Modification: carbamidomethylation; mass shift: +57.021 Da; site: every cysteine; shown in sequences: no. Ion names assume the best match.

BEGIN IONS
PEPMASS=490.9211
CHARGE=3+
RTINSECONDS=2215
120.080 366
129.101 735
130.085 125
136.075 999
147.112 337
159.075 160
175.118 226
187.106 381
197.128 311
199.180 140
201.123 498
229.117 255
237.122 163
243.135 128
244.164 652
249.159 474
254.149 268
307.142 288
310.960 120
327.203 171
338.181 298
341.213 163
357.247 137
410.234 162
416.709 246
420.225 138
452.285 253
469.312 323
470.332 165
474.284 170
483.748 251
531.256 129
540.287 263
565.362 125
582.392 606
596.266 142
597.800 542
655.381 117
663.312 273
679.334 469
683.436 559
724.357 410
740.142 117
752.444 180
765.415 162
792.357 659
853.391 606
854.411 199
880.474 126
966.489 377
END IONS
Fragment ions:
- 136.075: immonium Y
- 175.118: y1
- 249.159: a2
- 338.181: y2
- 483.748: y7++
- 540.287: y8++
- 596.266: y4
- 597.800: y9++
- 679.334: y10++
- 724.357: y5
- 853.391: y6
- 966.489: y7
Interpretation: LYDILEKEEYR, confident, 99%
Calculated monoisotopic mass: 1469.7402 Da
Precursor mass error: +0.9 ppm
Matched intensity: 33%
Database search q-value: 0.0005
From protein: Uncharacterized protein B0495.5 (B0495.5, Q09214)
Location: 601-611
Neutral mass: 1469.741 Da
Order not shown by the fragments: none

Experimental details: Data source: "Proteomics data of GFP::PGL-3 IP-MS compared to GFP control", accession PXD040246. The material is from Caenorhabditis elegans. Experimental condition: material: embryos; treatment: heat stress (26 °C); extract: GFP-Trap immunoprecipitation. Protease: trypsin. Tandem mass spectra were obtained on Orbitrap Exploris 480 by means of HCD fragmentation.